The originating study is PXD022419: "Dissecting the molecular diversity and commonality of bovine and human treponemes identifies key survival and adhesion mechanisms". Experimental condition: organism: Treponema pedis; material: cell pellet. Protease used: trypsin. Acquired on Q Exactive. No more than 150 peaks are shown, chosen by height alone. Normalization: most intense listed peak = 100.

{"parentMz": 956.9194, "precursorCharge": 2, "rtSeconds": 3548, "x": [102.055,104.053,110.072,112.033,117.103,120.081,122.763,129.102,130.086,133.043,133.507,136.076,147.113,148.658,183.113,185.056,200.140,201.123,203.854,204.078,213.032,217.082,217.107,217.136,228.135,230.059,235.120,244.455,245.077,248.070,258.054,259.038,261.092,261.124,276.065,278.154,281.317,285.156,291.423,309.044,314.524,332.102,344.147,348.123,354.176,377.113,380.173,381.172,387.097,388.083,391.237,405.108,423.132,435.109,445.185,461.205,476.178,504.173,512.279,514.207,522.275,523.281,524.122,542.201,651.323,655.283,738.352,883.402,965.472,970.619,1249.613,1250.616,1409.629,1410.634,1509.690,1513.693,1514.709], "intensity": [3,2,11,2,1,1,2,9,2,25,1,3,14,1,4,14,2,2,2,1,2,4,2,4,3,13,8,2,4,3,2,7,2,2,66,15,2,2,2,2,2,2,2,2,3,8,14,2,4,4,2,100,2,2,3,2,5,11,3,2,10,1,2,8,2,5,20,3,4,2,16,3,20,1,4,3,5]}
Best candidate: C(+57.02)DEVC(+57.02)GGGLNISEMIMK [0.99]
Formula: C76H129N21O28S4
Monoisotopic mass: 1911.8199 Da
Share of listed intensity explained: 68%
Cleavages seen: 11 of 16
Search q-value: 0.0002
Observed mass: 1911.824 Da
Peak assignments:
147.113  y1
278.154  y2
391.237  y3
522.275  y4
651.323  y5
738.352  y6
965.472  y8
1249.613  y12
276.065  b2
405.108  b3
504.173  b4
129.102  y1-H2O
130.086  y1-NH3
261.124  y2-NH3
258.054  b2-H2O
387.097  b3-H2O
133.043  a1
248.070  a2
377.113  a3
476.178  a4
183.113  int IS-H2O
200.140  int LN-CO
201.123  int IS
217.082  int SE
228.135  int LN
245.077  int DE
261.092  int EM
285.156  int GLN
332.102  int C(+57.02)GGG
344.147  int DEV
348.123  int SEM
461.205  int ISEM
102.055  imm. E
104.053  imm. M
523.281  y4 isotope
1250.616  y12 isotope